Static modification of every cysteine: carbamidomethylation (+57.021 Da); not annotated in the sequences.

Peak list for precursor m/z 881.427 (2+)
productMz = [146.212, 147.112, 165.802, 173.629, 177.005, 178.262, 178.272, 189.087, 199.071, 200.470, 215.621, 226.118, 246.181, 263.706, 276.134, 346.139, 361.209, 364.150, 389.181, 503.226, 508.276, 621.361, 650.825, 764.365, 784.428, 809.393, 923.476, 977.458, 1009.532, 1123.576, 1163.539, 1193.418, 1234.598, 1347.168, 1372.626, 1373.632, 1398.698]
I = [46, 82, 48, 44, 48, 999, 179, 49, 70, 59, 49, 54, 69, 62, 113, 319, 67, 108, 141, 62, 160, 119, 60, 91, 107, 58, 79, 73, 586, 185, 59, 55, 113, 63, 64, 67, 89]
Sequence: DTFFQNPQYIFDVK 99%
Molecular formula: C84H116N18O24; Calculated monoisotopic mass: 1760.8410 Da; Bond coverage: 9 of 13; From protein: Calpain 5 (CAPN5, A0A8I5MXC4); Observed mass: 1760.839 Da
Peak identities: 1009.532: y8, 346.139: b3-H2O, 1123.576: y9, 508.276: y4, 389.181: int. PQY, 621.361: y5, 1234.598: y10-NH3, 276.134: int. FQ, 364.150: b3, 784.428: y6, 764.365: int. PQYIFD, 1398.698: y11, 147.112: y1, 199.071: b2-H2O, 246.181: y2, 361.209: y3, 503.226: int. NPQY, 226.118: int. PQ, 189.087: a2

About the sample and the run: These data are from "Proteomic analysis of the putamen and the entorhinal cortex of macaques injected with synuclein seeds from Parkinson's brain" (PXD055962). Conditions of this sample: organism: Papio (baboon). The protease here was trypsin. Instrument = Orbitrap Fusion Lumos; fragmentation = HCD.